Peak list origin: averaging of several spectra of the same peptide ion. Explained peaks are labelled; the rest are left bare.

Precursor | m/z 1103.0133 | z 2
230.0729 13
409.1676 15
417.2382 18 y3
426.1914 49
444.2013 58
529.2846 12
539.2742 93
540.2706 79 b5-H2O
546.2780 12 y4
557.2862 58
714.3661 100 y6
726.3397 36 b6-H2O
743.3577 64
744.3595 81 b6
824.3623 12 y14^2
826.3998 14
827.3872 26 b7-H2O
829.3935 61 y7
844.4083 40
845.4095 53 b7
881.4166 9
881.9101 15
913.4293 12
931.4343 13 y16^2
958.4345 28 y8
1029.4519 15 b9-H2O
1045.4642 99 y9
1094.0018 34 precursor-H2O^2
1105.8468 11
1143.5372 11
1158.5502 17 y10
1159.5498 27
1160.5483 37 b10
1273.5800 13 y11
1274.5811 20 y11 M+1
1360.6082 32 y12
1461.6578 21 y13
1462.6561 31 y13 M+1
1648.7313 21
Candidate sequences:
* DN(+0.98)LTLWTSDISEDPAEEIR	99%
PTMs: deamidation on N2 | Calculated mass: 2204.0121 Da | Bonds covered: 12 of 18 | Order not fixed by the main ion series: D1-L3, T4-L5, P14-A15, E17-R19

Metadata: organism=Zea mays. Note that fragmentation was by CID.